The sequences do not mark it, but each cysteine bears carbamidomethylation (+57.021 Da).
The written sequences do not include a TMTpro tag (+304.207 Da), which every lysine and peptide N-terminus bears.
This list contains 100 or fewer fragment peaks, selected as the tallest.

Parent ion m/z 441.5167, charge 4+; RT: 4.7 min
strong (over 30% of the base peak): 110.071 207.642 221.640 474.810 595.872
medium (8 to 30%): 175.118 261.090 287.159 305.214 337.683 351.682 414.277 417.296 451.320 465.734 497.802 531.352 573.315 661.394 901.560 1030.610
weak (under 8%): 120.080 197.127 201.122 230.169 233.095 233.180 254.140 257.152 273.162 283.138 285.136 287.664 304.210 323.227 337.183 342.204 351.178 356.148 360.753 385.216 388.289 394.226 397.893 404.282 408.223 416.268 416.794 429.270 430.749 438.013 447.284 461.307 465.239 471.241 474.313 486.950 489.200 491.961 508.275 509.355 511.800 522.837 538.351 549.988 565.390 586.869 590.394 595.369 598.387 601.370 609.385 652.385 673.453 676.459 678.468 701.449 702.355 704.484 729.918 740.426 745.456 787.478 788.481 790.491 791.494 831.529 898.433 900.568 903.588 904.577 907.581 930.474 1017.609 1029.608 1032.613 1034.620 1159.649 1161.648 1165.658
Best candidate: HMEIDIIKR
Certainty: almost certain, 99%
Modified residues: only the fixed ones | Formula: C66[13C]14H137N17[15N]4O20S | Calculated mass: 1762.0421 Da | Error: -2.5 ppm | Protein's organism: Homo sapiens | Measured neutral mass: 1762.038 Da
Assigned peaks:
110.071 Imm-H
175.118 y1
221.640 b1^2+
233.095 internal-ME-28
261.090 internal-ME
287.159 b2^2+
304.210 y2^2+
305.214 tag ion
342.204 internal-IDI
351.682 b3^2+
360.753 y3^2+
408.223 b4^2+
414.277 a1
417.296 y4^2+
465.734 b5^2+
471.241 internal-EIDI
474.810 y5^2+
489.200 internal-MEID
522.837 y6-17^2+
531.352 y6^2+
573.315 b2
586.869 y7-18^2+
590.394 y2-17
595.872 y7^2+
652.385 y8-18^2+
661.394 y8^2+
702.355 b3
930.474 b5

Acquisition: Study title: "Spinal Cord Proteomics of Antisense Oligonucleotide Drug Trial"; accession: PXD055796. The biological material was derived from Homo sapiens. Protease used: trypsin. The instrument in this experiment was Orbitrap Astral; ions were fragmented by HCD.